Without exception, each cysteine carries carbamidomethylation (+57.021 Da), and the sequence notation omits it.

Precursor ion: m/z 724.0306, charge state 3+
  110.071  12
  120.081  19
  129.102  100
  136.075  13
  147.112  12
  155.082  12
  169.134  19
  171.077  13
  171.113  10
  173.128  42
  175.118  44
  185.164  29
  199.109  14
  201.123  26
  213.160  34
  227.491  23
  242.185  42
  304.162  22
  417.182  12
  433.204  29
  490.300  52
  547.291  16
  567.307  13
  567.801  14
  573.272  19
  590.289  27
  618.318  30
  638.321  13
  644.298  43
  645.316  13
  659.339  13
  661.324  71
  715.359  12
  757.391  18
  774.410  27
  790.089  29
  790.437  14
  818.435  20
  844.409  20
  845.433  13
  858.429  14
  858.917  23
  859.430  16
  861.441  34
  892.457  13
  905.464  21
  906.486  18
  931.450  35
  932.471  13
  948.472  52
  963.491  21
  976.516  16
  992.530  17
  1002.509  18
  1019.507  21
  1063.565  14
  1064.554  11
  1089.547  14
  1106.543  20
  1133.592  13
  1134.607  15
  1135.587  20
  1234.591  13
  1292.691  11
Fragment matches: 120.081: immonium F; 171.113: int PT-CO; 173.128: int SL-CO; 175.118: y1; 199.109: int PT; 201.123: int SL; 242.185: b2; 304.162: y2; 417.182: int PTMS; 433.204: y3; 590.289: y4; 644.298: y5-NH3; 661.324: y5; 774.410: y6; 844.409: y7-NH3; 861.441: y7; 892.457: b8; 931.450: y8-NH3; 948.472: y8; 963.491: b9; 1019.507: y9; 1106.543: y10
Interpretation: LKPTMSFSATSASSLAR[+0.9840]EER (0.90)
Formula: C91H152N26O33S
Monoisotopic mass: 2169.0736 Da
Precursor mass error: -1.7 ppm
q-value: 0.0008

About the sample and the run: This one is from Bos taurus. Sample details: strain: Holstein; material: rumen epithelium. Proteins were cut into peptides with trypsin. Tandem mass spectra were obtained on Q Exactive HF by means of HCD fragmentation.